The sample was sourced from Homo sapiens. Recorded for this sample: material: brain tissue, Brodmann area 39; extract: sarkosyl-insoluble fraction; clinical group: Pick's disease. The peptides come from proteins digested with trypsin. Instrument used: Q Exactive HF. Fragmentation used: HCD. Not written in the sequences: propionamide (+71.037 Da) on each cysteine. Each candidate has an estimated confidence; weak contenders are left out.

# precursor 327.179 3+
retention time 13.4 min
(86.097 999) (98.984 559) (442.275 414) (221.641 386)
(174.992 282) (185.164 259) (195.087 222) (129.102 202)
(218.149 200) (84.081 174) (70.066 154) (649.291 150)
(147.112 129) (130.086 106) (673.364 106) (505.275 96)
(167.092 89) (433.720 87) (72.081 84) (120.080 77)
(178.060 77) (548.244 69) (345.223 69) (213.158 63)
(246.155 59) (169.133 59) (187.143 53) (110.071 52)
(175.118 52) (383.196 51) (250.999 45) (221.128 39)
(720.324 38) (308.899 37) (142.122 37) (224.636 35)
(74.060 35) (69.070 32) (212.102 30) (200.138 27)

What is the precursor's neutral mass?
By the relation M = (m/z − 1.00728) × 3, M is 978.515 Da.

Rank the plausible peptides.
LTFREN(+0.98)AK (prob. 0.95)

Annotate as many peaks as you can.
| m/z | ion |
|---|---|
| 74.060 | y1++ |
| 84.081 | K-NH3 immonium |
| 86.097 | L/I immonium |
| 120.080 | F immonium |
| 129.102 | y1-H2O |
| 130.086 | y1-NH3 |
| 147.112 | y1 |
| 167.092 | y3++ |
| 187.143 | a2 |
| 200.138 | y2-H2O |
| 218.149 | y2 |
| 383.196 | y6++ |
| 433.720 | y7++ |
| 548.244 | FREN(+0.98) internal |

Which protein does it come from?
Microtubule-associated protein tau (MAPT, P10636), residues 693 to 700.